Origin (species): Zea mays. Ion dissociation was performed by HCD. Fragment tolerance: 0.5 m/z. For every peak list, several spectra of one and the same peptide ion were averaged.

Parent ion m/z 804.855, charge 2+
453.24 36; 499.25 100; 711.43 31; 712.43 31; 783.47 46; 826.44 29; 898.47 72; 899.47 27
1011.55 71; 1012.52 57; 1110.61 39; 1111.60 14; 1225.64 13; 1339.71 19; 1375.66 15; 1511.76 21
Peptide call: PGDGGDVIDADFTDSK - 99%
Modified residues: none
Chemical formula: C67H101N17O29
Theoretical neutral mass: 1607.6951 Da
Explained intensity: 85%
Fragment matches: 499.25: b6, 898.47: y8, 1011.55: y9, 783.47: y7, 1110.61: y10, 711.43: b8, 712.43: y6, 826.44: b9, 899.47: y8 M+1, 1511.76: y15, 1339.71: y13, 1375.66: b14, 1111.60: y10 M+1, 1225.64: y11